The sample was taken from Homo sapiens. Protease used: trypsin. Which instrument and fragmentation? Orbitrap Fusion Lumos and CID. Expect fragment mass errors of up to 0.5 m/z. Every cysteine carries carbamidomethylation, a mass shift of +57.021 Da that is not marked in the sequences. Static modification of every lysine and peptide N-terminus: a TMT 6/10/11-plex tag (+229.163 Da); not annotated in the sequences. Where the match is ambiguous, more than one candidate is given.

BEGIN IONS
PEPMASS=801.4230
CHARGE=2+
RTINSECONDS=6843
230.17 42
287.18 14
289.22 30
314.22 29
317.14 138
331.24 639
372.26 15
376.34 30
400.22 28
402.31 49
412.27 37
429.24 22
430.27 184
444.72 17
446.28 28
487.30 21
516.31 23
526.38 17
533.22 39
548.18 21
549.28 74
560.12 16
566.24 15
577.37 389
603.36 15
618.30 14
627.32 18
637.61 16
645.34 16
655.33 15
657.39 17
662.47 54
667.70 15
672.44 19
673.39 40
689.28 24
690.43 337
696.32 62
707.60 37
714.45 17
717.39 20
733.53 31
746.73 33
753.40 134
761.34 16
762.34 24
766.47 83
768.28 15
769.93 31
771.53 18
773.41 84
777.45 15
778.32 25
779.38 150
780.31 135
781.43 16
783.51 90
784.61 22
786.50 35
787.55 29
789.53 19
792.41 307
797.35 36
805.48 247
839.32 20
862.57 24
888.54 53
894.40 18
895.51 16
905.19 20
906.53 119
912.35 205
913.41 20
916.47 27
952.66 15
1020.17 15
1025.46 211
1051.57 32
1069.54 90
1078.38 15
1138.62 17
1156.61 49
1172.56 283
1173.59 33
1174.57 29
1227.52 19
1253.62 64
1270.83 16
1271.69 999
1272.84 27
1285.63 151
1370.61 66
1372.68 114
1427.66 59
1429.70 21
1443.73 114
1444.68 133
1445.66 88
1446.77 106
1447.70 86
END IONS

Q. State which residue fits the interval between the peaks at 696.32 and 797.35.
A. The peaks are 101.03 apart, matching threonine (T) with residue mass 101.05.

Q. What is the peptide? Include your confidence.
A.
1. SLFIDTYSDVGR (99%)

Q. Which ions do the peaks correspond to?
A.
289.22 → a1
314.22 → y3-NH3
317.14 → b1
331.24 → y3
402.31 → a2
412.27 → b2-H2O
429.24 → y4-NH3
430.27 → b2
446.28 → y4
516.31 → y5-NH3
533.22 → y5
549.28 → a3
577.37 → b3
662.47 → a4
673.39 → b4-NH3
690.43 → b4
696.32 → y6
779.38 → y7-H2O
792.41 → precursor-H2O^2
797.35 → y7
805.48 → b5
888.54 → b6-H2O
906.53 → b6
912.35 → y8
913.41 → y8 isotope
1025.46 → y9
1051.57 → b7-H2O
1069.54 → b7
1156.61 → b8
1172.56 → y10
1173.59 → y10 isotope
1253.62 → b9-H2O
1271.69 → b9
1272.84 → b9 isotope
1285.63 → y11
1370.61 → b10
1427.66 → b11

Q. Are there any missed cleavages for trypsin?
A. Zero.

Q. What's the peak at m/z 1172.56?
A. m/z: 1172.56 | Ion: y10 | Description: the last 10 residues (FIDTYSDVGR), charge 1+

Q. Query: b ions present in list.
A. b1, b2, b3, b4, b5, b6, b7, b8, b9, b10 and b11.

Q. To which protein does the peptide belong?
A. F-box only protein 3 (FBXO3, Q9UK99), residues 77 to 88.